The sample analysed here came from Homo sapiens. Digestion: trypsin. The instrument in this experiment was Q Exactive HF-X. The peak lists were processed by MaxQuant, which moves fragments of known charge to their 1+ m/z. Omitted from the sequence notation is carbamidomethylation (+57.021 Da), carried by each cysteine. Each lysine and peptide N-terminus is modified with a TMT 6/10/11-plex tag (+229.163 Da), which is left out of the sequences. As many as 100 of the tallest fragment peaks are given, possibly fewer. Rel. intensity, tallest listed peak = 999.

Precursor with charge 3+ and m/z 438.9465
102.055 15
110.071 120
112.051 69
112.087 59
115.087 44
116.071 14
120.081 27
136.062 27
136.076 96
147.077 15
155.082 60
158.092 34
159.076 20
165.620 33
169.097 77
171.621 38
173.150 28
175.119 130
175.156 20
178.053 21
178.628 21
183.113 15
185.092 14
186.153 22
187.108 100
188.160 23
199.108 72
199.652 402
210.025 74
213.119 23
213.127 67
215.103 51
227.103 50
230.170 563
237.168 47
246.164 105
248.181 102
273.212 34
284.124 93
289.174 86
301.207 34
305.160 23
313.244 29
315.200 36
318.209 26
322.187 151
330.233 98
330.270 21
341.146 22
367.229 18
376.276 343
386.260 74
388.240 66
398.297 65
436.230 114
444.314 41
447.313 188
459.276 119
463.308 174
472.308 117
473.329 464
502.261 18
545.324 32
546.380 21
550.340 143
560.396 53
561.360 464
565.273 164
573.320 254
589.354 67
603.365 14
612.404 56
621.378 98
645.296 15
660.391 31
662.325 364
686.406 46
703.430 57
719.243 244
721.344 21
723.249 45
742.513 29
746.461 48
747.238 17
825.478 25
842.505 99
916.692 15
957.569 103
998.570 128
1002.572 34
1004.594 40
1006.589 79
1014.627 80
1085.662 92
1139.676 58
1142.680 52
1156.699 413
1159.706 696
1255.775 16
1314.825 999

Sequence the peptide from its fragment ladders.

Neutral precursor mass: 1313.818 Da, from m/z 438.9465 at charge 3+.

y series (read from the C-terminus; start 19.018, water plus a proton):
y1 376.276: +357.258 = K(+229.16)
y2 473.329: +97.053 = P
y4 742.513: +269.184 = a gap consistent with L/I + R
y? 1014.627: +272.114 = a gap of unknown composition
Intact peptide (MH+) less the final y ion: 300.20 = A with the terminal +229.16

b ladder as read from the N-terminus, with a proton (1.007) as the base:
b1 301.207: +300.200 = A with the terminal +229.16
b2 388.240: +87.033 = S
b3 459.276: +71.036 = A
b4 573.320: +114.044 = N
b5 686.406: +113.086 = L/I
b6 842.505: +156.099 = R
From the last b ion to the whole peptide (MH+ - H2O): 454.31 = a gap consistent with K(+229.16) + P

The spectrum matches ASANLRPK, whose calculated mass is 1313.819 Da. The steps do not tell L from I, so the letters chosen there are not shown by the ladders.

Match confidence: very strong, 99%
Ion assignments:
imm R-NH3 112.087
cleaved tag 230.170
y_2++ 237.168
a_1 273.212
b_1 301.207
y_1 376.276
b_2 388.240
b_3 459.276
y_2 473.329
a_4 545.324
b_4 573.320
y_3-NH3 612.404
b_5 686.406
y_4 742.513
b_6-NH3 825.478
b_6 842.505
y_7 1014.627
parent 1314.825